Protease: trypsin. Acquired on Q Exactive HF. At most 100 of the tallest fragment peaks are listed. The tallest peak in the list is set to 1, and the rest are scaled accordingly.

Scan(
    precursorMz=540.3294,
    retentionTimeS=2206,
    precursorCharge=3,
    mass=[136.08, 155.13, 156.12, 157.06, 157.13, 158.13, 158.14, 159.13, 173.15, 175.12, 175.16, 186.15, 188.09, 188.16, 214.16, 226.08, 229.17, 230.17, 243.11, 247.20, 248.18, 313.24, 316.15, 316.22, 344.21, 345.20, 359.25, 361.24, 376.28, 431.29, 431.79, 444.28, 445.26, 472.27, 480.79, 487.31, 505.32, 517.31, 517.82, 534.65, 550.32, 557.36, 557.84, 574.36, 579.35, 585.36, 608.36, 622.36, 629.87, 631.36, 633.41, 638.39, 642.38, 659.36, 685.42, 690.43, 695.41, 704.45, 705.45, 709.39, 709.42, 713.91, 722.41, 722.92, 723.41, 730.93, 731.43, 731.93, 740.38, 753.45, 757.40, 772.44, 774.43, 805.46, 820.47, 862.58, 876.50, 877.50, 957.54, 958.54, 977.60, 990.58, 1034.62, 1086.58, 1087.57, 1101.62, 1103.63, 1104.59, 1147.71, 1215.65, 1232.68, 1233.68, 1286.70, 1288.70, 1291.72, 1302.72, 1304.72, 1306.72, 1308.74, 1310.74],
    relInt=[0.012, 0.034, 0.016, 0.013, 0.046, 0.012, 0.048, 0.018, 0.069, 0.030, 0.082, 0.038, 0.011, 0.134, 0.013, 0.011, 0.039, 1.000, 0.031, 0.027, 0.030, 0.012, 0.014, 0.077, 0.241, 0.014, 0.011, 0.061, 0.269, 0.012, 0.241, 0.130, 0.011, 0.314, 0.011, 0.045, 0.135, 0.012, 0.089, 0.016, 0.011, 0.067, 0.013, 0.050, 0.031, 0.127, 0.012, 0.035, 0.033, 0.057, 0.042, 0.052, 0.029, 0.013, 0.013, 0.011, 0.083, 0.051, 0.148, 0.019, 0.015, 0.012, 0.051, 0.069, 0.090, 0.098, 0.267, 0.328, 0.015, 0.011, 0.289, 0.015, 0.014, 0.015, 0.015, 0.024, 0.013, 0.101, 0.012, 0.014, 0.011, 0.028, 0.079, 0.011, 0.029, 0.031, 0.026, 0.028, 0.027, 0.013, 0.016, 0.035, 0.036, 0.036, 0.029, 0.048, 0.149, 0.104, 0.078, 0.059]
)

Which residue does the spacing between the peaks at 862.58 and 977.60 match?
The gap comes to 115.02. The residue that fits is aspartate (D), residue mass 115.03.

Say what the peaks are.
* 376.28 = y1 +K[+229.1629]
* 505.32 = y2 +E
* 862.58 = y3 +K[+229.1629]
* 431.79 = y3++
* 977.60 = y4 +D
* 1034.62 = y5 +G
* 517.82 = y5++
* 1147.71 = y6 +I
* 574.36 = y6++
* 638.39 = y7++ +Q
* 344.21 = b1 +[+229.1629]-N
* 472.27 = b2 +Q
* 585.36 = b3 +I
* 642.38 = b4 +G
* 757.40 = b5 +D
* 557.84 = b6++ +K[+229.1629]
* 622.36 = b7++ +E
* 359.25 = y1-NH3
* 487.31 = y2-H2O
* 480.79 = y4-NH3++
* 629.87 = y7-NH3++
* 740.38 = b5-NH3
* 316.22 = a1
* 444.28 = a2
* 557.36 = a3
* 534.65 = parent-NH3+++
* 659.36 = int GDK[+229.1629]E
* 230.17 = tag ion

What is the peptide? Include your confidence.
[+229.1629]-NQIGDK[+229.1629]EK[+229.1629]
Confidence in the match: confident